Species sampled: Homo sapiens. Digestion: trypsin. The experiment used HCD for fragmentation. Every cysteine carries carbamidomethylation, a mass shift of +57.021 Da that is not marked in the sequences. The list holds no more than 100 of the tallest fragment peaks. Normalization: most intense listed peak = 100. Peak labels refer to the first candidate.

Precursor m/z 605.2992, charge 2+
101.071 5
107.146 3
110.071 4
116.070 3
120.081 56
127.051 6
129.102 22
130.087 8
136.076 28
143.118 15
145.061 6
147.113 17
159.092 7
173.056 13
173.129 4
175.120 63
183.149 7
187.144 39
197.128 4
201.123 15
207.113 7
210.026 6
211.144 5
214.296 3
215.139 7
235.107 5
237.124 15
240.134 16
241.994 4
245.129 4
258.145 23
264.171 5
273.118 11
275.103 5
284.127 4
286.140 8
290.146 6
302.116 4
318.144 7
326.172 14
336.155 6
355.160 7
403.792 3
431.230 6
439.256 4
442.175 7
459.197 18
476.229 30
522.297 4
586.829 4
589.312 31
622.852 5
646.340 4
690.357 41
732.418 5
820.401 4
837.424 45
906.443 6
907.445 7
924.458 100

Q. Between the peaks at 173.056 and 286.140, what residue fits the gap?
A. A difference of 113.084 is observed; it matches leucine or isoleucine (L/I), residue mass 113.084.

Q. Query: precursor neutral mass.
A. 1208.584 Da, the result of (m/z minus 1.00728) times 2.

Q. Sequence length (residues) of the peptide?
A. Length: 10 residues.

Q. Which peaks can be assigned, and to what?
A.
175.120 y1 +R
290.146 y2 +D
476.229 y3 +W
589.312 y4 +I
690.357 y5 +T
837.424 y6 +F
924.458 y7 +S
173.056 b2 +N(deam)G
286.140 b3 +I
273.118 y2-NH3
459.197 y3-NH3
820.401 y6-NH3
906.443 y7-H2O
355.160 b4-H2O
145.061 a2
258.145 a3
173.129 IS-CO internal
187.144 TI-CO internal
197.128 TI-H2O internal
201.123 IS internal
207.113 SF-CO internal
215.139 TI internal
235.107 SF internal
302.116 WD internal
318.144 SFT-H2O internal
336.155 SFT internal
120.081 imm. F
159.092 imm. W
907.445 y7-H2O 13C

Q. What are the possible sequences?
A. N(deam)GISFTIWDR (very strong, 99%)